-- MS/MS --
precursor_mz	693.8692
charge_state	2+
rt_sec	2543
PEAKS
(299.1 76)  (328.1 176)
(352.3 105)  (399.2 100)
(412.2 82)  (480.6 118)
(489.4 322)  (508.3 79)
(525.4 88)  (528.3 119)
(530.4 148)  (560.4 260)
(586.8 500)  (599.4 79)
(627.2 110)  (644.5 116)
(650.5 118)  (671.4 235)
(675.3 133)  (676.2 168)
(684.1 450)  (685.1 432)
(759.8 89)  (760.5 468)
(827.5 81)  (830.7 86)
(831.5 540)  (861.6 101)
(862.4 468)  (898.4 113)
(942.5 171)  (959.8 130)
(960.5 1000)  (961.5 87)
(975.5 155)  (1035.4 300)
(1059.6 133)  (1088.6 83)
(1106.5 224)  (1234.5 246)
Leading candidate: VDLVEAAEAHAQK[Label:13C(6)]
How sure: secure
Modifications: a heavy SILAC label on K13; Precursor error: -0.6 ppm; Explained intensity: 63%; Cleavages seen: 10 of 12; Neutral mass: 1385.724 Da; Residues the ladder does not order: A7-E8, Q12-K13
Interpreted peaks:
328.1 → b(3)
352.3 → y(3)
399.2 → a(4)
489.4 → y(4)
528.3 → a(5)
530.4 → y(10)++
560.4 → y(5)
586.8 → y(11)++
599.4 → a(6)
644.5 → y(12)++
671.4 → y(6)-H2O
760.5 → y(7)
827.5 → b(8)
831.5 → y(8)
898.4 → b(9)
942.5 → y(9)-H2O
960.5 → y(9)
961.5 → y(9) isotope
1035.4 → b(10)
1059.6 → y(10)
1088.6 → b(11)-H2O
1106.5 → b(11)

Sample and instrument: The sample is from Mus musculus. Sample details: strain: TtT/GF; material: cultured cells; silac mix: vehicle (light) and SB431542 TGFβ receptor I inhibitor (heavy); fraction: fraction 4. Cleavage enzyme: trypsin. Which instrument? LTQ Orbitrap. Expect fragment mass errors of up to 0.5 m/z.